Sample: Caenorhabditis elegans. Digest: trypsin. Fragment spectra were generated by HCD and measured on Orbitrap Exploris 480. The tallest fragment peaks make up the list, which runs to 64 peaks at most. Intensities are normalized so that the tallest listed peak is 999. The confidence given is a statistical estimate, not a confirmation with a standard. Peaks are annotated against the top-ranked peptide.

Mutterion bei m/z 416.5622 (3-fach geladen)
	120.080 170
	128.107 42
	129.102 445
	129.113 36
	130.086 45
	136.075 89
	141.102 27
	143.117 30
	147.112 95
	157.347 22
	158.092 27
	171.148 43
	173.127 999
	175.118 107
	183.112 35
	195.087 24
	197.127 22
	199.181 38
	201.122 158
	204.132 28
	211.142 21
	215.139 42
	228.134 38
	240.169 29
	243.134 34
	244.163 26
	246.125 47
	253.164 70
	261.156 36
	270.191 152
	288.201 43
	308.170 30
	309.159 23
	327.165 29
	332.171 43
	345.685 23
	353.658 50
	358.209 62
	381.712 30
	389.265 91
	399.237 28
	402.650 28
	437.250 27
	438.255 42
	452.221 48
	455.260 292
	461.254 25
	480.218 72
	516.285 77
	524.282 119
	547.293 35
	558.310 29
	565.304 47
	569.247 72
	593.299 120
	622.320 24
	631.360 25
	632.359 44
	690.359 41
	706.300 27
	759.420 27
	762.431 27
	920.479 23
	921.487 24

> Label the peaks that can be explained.
mz,ion
147.112,y1
261.156,y2
358.209,y3
455.260,y4
228.134,y4²⁺
762.431,y7
381.712,y7²⁺
438.255,y8²⁺
524.282,y10²⁺
201.122,b2
129.102,y1-H2O
130.086,y1-NH3
437.250,y4-H2O
183.112,b2-H2O
173.127,a2
195.087,int(GH)
211.142,int(LP)
308.170,int(IGH)

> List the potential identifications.
SIGDIGHLPPNK - near certain, 99%